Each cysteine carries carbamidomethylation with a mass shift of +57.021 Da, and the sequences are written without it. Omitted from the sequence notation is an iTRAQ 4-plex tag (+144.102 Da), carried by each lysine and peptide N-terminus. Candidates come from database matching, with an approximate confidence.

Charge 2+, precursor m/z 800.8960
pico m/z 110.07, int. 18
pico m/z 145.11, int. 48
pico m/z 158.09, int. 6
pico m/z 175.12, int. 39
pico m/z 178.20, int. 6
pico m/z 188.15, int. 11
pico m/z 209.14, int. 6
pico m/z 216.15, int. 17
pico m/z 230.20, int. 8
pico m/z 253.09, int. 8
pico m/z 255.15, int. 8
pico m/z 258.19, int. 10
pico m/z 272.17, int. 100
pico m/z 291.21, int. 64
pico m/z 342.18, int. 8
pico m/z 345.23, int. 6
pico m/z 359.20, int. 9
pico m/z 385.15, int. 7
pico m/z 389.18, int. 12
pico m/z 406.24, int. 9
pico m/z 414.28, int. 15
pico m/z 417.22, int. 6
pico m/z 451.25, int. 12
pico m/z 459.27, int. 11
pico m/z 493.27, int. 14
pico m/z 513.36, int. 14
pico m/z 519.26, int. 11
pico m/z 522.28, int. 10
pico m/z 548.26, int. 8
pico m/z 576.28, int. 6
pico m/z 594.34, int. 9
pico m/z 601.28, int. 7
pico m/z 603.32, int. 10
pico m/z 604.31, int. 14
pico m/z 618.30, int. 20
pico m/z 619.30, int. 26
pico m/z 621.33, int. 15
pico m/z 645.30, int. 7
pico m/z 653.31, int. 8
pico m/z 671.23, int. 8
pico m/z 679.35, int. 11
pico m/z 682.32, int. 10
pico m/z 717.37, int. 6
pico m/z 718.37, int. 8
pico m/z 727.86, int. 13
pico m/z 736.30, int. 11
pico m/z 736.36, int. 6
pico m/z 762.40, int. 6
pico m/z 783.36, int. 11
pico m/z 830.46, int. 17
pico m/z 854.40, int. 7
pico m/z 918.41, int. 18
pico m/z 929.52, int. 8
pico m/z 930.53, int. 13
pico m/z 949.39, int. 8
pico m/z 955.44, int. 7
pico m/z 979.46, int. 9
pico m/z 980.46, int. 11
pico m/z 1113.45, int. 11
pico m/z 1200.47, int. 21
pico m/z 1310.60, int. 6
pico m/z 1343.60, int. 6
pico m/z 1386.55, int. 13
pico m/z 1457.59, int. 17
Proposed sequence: ISNYGWDQSDK
Confidence: confident, 99%
Competing matches: none
Elemental formula: C65[13C]6H105N17[15N]2O23
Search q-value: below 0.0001
From protein: Calcyclin-binding protein (Cacybp, Q9CXW3)
Residues: 76-86
Peak annotations: 291.21 -> y1; 145.11 -> cleaved tag; 621.33 -> y4; 604.31 -> y4-NH3; 493.27 -> y3; 679.35 -> b5; 459.27 -> b3; 980.46 -> b7; 258.19 -> b1; 603.32 -> y4-H2O; 406.24 -> y2; 979.46 -> y7; 230.20 -> a1; 736.36 -> y5; 345.23 -> b2; 1343.60 -> y10

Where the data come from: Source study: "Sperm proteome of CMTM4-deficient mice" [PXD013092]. The sample originates from Mus musculus. Conditions of this sample: material: sperm; itraq mix: Cmtm4 knockout and wild type. Proteins were subjected to digestion with trypsin. Measured on Q Exactive.